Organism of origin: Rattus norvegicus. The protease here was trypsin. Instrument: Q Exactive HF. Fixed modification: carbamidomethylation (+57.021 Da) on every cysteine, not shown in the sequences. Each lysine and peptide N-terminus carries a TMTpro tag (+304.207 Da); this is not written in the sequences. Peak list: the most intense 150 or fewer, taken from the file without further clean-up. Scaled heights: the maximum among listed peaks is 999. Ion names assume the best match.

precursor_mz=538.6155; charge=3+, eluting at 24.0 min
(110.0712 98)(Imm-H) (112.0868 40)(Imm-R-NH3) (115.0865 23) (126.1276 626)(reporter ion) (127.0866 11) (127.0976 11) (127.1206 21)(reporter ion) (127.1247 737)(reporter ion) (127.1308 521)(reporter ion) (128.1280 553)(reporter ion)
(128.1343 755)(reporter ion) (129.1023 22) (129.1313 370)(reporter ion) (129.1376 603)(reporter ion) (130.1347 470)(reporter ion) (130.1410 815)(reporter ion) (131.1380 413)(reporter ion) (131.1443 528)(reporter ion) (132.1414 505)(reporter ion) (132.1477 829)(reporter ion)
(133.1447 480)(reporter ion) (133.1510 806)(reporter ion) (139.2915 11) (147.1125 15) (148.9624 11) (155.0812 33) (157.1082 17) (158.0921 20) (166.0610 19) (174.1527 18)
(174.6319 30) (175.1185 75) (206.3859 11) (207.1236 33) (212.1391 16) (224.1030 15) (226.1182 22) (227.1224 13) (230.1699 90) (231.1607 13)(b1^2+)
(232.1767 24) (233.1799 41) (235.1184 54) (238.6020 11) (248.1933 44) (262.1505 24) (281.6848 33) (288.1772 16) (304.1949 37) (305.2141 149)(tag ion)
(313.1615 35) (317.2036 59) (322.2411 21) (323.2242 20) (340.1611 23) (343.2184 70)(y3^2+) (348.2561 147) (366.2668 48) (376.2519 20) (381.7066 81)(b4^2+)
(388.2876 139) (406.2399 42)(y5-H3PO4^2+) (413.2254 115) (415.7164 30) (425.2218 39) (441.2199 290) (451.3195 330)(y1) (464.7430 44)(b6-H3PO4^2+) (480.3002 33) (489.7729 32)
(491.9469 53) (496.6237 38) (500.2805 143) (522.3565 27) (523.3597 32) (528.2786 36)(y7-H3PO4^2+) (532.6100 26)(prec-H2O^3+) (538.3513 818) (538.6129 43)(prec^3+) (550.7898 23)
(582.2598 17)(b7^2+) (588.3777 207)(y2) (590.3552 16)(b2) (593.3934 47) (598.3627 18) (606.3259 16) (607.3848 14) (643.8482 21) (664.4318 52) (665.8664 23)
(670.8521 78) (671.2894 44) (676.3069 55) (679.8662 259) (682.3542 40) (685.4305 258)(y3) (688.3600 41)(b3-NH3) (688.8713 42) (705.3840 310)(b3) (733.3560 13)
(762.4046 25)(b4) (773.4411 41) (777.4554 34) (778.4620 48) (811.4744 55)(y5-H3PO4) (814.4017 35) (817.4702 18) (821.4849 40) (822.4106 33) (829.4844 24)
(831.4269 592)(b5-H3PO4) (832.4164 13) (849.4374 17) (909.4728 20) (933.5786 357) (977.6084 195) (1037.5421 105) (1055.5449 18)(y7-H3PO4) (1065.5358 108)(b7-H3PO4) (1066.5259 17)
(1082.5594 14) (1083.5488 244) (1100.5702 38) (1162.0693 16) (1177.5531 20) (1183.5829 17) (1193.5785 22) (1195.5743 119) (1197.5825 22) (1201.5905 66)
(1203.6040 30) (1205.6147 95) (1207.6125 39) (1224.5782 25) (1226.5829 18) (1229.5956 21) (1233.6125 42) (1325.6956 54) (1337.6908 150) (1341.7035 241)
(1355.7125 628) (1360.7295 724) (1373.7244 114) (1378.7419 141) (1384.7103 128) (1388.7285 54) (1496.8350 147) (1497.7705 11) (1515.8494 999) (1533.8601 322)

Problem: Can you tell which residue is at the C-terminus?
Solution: Lysine, written K.

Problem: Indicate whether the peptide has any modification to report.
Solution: Yes; phosphorylation on S5.

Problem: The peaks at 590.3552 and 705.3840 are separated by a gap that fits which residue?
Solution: Gap 115.0288: aspartate (D), residue mass 115.0269.

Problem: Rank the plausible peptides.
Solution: REDGS(ph)PHK, 99%

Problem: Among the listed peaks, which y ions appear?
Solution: y1, y2 and y3.

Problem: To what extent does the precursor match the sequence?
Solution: Theoretical m/z 538.6146; mass error +1.7 ppm.

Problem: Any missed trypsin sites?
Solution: Yes, 1; the enzyme did not cut after R1.